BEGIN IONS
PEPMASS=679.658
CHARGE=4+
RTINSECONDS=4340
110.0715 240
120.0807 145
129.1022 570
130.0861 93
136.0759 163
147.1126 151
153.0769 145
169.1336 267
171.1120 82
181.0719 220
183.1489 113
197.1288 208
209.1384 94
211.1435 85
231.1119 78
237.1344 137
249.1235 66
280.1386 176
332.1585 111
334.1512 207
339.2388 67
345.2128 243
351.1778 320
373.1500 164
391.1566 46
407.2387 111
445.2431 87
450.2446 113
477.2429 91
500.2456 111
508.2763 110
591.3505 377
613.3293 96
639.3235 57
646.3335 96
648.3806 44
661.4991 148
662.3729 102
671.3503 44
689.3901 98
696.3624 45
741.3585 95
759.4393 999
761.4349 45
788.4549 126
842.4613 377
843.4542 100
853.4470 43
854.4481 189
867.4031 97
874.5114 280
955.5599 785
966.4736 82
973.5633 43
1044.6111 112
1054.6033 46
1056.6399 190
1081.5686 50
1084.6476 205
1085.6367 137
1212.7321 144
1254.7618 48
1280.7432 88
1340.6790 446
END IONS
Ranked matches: {"[Carbamyl]-HVAVPVERPVPVPIKVPVPAPYAIK": 0.40, "none of these": 0.60}
Peak identities:
| m/z | ion |
|---|---|
| 110.0715 | imm(H) |
| 129.1022 | y(1)-H2O |
| 130.0861 | y(1)-NH3 |
| 136.0759 | imm(Y) |
| 147.1126 | y(1) |
| 153.0769 | a(1) |
| 181.0719 | b(1) |
| 280.1386 | b(2) |
| 332.1585 | internal APY |
| 339.2388 | internal PIK |
| 351.1778 | b(3) |
| 445.2431 | internal PYAI |
| 450.2446 | b(4) |
| 591.3505 | y(5) |
| 613.3293 | internal PAPYAI |
| 662.3729 | b(12)^2 |
| 759.4393 | y(7) |
| 955.5599 | y(9) |

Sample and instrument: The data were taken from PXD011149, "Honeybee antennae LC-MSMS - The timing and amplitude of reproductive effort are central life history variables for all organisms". This sample is of Apis mellifera origin. Proteins were subjected to digestion with trypsin. The mass spectrometer was Q Exactive.